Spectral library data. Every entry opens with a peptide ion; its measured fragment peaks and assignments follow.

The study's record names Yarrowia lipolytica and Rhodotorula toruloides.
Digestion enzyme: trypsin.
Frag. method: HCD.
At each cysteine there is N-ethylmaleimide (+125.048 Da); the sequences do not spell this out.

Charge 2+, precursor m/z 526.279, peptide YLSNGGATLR
110.071[9]
129.102[2]
136.075[37] [imm Y]
147.112[2]
175.119[3] [y1+]
178.308[2]
178.327[3]
184.107[2]
201.123[1] [int. LS]
202.082[1] [int. SN]
212.104[2]
219.638[2]
221.103[4]
223.155[6]
249.160[59] [a2+]
249.190[2]
251.150[4]
277.155[19] [b2+]
278.114[1]
288.202[2] [y2+]
315.203[8]
316.134[2]
327.169[1]
341.219[2]
361.198[1]
364.187[3] [b3+]
370.686[1]
379.204[3] [y8-H2O++]
380.191[2]
388.206[1] [y8++]
389.252[3] [y3+]
412.257[5]
429.173[2]
429.675[2]
435.743[2] [y9-H2O++]
438.270[1]
444.749[3] [y9++]
447.726[10]
449.741[2]
460.221[2] [b4-H2O+]
460.289[3] [y4+]
464.250[2]
503.775[1]
508.287[4]
508.765[2]
509.273[9]
517.298[5]
517.769[3] [precursor-NH3++]
574.332[14] [y6+]
671.351[1] [y7-NH3+]
688.376[17] [y7+]
757.395[3] [y8-H2O+]
758.379[9] [y8-NH3+]
766.334[1]
775.407[100] [y8+]
784.330[2]
785.389[1]
801.349[1]
888.491[7] [y9+]
921.440[2]
Confidence: 99%

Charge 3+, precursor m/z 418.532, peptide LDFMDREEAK
110.071[4]
120.072[2]
120.080[29] [imm F]
129.102[24] [y1-H2O+]
130.086[20] [y1-NH3+]
136.075[5]
143.117[2]
147.112[28] [y1+]
156.071[2]
157.133[3]
178.313[5]
183.112[19]
185.496[2]
200.138[4] [y2-H2O+]
201.103[3]
201.123[23] [a2+]
203.117[7]
207.112[5]
218.149[36] [y2+]
229.117[15] [b2+]
235.107[42] [int. DF-CO]
251.120[9]
263.102[10] [int. DF]
316.670[5] [y5++]
329.182[3] [y3-H2O+]
340.859[3]
347.190[3] [y3+]
374.187[4] [y6++]
394.146[3]
439.704[22] [y7++]
504.232[4] [y8-H2O++]
504.726[3] [y8-NH3++]
513.239[86] [y8++]
530.219[3] [int. DREE]
561.748[8] [y9-H2O++]
562.243[7] [y9-NH3++]
570.752[100] [y9++]
602.340[9]
619.273[3]
632.334[8] [y5+]
661.258[8]
729.346[4] [y6-H2O+]
730.331[5] [y6-NH3+]
732.292[6]
747.362[19] [y6+]
750.307[7]
780.332[11]
794.312[3]
808.176[3]
808.325[27]
851.363[3]
855.883[2]
860.391[5] [y7-H2O+]
861.374[7] [y7-NH3+]
878.401[27] [y7+]
879.379[15]
880.369[4]
895.357[12]
897.362[4]
923.353[32]
966.398[6]
994.390[17]
1012.403[4]
1026.410[3]
Confidence: 99%

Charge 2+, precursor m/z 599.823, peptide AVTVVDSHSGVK
115.095[3]
130.086[4] [y1-NH3+]
140.563[3]
143.117[51] [a2+]
144.418[3]
147.112[5] [y1+]
171.112[25] [b2+]
173.127[29] [int. VT-CO]
178.316[16]
187.144[8]
201.123[16] [int. VT]
215.139[7]
219.354[4]
254.148[24] [b3-H2O+]
272.159[30] [b3+]
314.867[4]
325.220[8]
353.217[28] [b4-H2O+]
361.683[4]
369.866[4]
371.228[11] [b4+]
390.232[5] [y4+]
414.713[17] [y8++]
464.246[14] [y9++]
470.299[6] [b5+]
486.208[11]
505.767[7] [y10-H2O++]
514.771[55] [y10++]
527.292[7] [y5+]
564.309[7] [y11++]
576.736[7]
590.816[12] [precursor-H2O++]
614.324[20] [y6+]
729.351[58] [y7+]
790.340[6]
828.418[100] [y8+]
927.484[35] [y9+]
1010.527[5] [y10-H2O+]
1028.534[65] [y10+]
1029.521[6]
1052.541[9] [b11+]
1063.142[6]
1063.390[5]
Confidence: 99%

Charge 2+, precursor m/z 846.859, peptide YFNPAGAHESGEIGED
110.071[4] [imm H]
120.080[13] [imm F]
123.443[4]
125.138[5]
136.074[60] [imm Y]
140.944[5]
159.076[13] [int. GE-CO]
171.113[5] [int. IG]
178.315[23]
187.070[52] [int. GE]
198.169[6]
206.460[5]
234.511[6]
245.076[22] [y2-H2O+]
251.366[6]
262.117[11] [int. FN]
263.086[10] [y2+]
283.143[93] [a2+]
300.152[10]
302.098[13] [y3-H2O+]
311.138[51] [b2+]
313.531[6]
320.108[20] [y3+]
365.778[6]
425.180[34] [b3+]
433.193[20] [y4+]
537.284[6]
560.756[7]
563.263[7]
568.257[10]
630.773[13] [b12++]
643.295[15]
668.258[9]
691.790[8] [y14++]
734.277[19]
781.344[8]
819.366[66]
829.356[9]
836.352[23]
921.443[10]
949.435[25]
950.398[13]
1006.481[10]
1063.480[20]
1074.445[9]
1100.458[18] [y11+]
1135.490[16]
1155.480[8]
1171.492[13] [y12+]
1249.534[12]
1250.528[17] [y13-H2O+]
1254.568[15]
1260.526[62] [b12+]
1268.233[9]
1268.534[100] [y13+]
1285.589[14]
1345.610[8] [a13+]
1364.591[6]
1373.609[52] [b13+]
1382.567[28] [y14+]
1430.632[21] [b14+]
1540.647[11]
Confidence: 99%

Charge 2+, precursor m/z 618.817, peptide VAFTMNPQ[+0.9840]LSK
110.070[10]
120.080[70] [imm F]
129.101[11] [y1-H2O+]
130.086[6] [y1-NH3+]
136.075[11]
143.117[39] [a2+]
147.112[13] [y1+]
156.076[6]
171.112[37] [b2+]
175.118[12]
178.322[16]
183.148[6]
221.127[18] [int. FT-CO]
227.103[5] [int. PQ[+0.9840]]
229.098[6]
234.144[13] [y2+]
246.090[13] [int. MN]
249.123[25] [int. FT]
273.159[10]
299.136[5]
318.181[8] [b3+]
332.163[5]
347.232[5] [y3+]
360.158[5]
362.156[11]
383.193[12]
389.205[6]
413.218[5]
418.231[5]
419.232[9] [b4+]
454.230[16] [int. NPQ[+0.9840]L]
524.760[27] [y9-H2O++]
530.259[11]
533.765[30] [y9++]
552.765[6]
560.278[25] [y10-H2O++]
561.774[22]
567.315[5]
573.322[51] [y5+]
600.313[5]
601.293[8]
609.307[5]
609.807[21] [precursor-H2O++]
670.331[6]
687.366[38] [y6+]
688.794[6]
696.290[6]
734.391[8]
762.373[6]
763.388[5]
790.470[8]
805.428[12]
818.407[82] [y7+]
876.459[32]
891.516[11]
919.454[100] [y8+]
938.463[5]
990.583[5]
1023.463[7]
1048.529[7]
1066.523[93] [y9+]
1119.537[7] [y10-H2O+]
1122.532[10]
1137.562[31] [y10+]
Confidence: 95%